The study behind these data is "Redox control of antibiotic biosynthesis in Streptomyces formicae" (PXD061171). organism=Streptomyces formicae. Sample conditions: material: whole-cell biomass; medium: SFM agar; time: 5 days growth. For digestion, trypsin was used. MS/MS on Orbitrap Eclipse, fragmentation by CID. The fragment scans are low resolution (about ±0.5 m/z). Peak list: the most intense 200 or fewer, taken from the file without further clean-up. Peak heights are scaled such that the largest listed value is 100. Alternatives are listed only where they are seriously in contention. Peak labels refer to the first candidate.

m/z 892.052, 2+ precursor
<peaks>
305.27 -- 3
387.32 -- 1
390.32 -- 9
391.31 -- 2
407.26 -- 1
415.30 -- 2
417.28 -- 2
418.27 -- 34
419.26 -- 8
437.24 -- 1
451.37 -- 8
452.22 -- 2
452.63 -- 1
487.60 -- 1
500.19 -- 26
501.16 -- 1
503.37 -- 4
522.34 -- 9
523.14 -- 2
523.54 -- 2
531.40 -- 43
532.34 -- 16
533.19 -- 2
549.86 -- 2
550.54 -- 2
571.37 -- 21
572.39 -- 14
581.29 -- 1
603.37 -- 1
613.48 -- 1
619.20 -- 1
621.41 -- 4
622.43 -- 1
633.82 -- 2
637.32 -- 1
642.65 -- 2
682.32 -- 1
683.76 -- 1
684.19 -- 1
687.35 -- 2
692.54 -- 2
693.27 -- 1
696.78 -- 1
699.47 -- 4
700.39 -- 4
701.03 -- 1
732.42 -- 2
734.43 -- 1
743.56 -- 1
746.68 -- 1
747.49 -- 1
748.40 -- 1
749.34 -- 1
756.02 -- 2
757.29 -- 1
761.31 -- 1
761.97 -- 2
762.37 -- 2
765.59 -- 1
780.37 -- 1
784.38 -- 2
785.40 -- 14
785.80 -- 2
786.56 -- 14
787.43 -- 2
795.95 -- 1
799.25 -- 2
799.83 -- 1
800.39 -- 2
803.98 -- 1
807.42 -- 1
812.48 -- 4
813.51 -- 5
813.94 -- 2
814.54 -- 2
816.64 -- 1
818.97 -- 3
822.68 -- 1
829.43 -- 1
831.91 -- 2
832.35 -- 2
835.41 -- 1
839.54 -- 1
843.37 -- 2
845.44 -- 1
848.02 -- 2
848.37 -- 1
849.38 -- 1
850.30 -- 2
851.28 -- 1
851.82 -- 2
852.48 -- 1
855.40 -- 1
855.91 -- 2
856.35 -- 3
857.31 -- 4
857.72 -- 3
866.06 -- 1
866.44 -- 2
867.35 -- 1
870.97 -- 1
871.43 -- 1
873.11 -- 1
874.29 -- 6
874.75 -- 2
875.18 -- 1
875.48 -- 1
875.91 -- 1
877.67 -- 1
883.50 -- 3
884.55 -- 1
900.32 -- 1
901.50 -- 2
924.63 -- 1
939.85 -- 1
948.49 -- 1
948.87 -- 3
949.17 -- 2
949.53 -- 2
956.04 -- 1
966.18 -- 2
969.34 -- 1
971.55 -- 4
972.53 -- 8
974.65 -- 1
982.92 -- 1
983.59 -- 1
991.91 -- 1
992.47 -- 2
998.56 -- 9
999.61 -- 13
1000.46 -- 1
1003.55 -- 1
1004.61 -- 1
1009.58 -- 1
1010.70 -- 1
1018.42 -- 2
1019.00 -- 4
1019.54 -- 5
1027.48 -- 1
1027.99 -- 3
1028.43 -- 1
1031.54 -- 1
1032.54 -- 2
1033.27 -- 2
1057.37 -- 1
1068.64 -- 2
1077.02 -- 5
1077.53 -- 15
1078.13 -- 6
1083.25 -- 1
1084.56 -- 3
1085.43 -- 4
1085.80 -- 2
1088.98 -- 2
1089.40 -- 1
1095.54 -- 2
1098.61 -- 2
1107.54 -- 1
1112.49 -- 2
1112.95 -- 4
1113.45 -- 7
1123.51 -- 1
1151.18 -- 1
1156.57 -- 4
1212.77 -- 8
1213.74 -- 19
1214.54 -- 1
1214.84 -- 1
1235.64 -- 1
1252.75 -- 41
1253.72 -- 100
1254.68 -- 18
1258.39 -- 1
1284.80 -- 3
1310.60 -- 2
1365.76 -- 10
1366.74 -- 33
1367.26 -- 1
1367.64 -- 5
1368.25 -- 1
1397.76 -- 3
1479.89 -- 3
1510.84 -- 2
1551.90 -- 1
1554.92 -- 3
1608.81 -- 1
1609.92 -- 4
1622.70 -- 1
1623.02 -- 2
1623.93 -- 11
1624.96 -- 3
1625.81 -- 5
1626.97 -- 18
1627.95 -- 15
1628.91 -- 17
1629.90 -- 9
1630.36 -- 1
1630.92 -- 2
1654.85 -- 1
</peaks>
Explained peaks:
500.19 → y4
571.37 → y5
785.40 → y7
971.55 → y9
1084.56 → y10
1252.75 → y12
1365.76 → y13
418.27 → b1
531.40 → b2
699.47 → b4
812.48 → b5
998.56 → b7
1212.77 → b9
390.32 → a1
503.37 → a2
419.26 → b1 iso1
501.16 → y4 iso1
532.34 → b2 iso1
Interpretation: (tmtpro)-LLPAIADVDAILVR - confident, 99%
Modifications: a TMTpro tag on the N-terminus; Calculated mass: 1782.0940 Da; Matched intensity: 29%; Bond coverage: 7 of 13; Protein match: D-3-phosphoglycerate dehydrogenase (KY5_5674, A0A291QGG2); Protein's organism: Streptomyces formicae; Precursor neutral mass: 1782.089 Da